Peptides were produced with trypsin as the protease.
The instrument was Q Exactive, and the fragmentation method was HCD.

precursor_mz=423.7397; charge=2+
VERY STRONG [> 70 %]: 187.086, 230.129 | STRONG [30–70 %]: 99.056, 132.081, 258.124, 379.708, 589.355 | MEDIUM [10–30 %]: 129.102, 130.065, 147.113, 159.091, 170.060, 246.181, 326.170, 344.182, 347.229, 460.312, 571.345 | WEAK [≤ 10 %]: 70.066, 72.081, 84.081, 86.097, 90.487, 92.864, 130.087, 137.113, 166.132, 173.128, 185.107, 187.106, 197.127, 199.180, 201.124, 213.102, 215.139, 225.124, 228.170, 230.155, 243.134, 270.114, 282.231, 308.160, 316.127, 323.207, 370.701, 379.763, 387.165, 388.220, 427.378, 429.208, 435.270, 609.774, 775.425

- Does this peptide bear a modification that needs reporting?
  No, none.

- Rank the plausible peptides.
  1) AWEITVK 99%

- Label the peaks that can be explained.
  - y(1), 147.113
- y(2), 246.181
- y(3), 347.229
- y(4), 460.312
- y(5), 589.355
- y(6)^2, 388.220
- b(2), 258.124
- b(3), 387.165
- y(1)-H2O, 129.102
- y(1)-NH3, 130.087
- y(2)-H2O, 228.170
- y(5)-H2O, 571.345
- y(6)-NH3^2, 379.708
- a(2), 230.129
- int. TV-CO, 173.128
- int. IT-H2O, 197.127
- int. TV, 201.124
- int. IT, 215.139
- int. EI-H2O, 225.124
- int. EI, 243.134
- int. WE, 316.127
- int. EIT-H2O, 326.170
- int. EIT, 344.182
- V immonium, 72.081
- K-NH3 immonium, 84.081
- L/I immonium, 86.097
- W immonium, 159.091

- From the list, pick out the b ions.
  b2 and b3.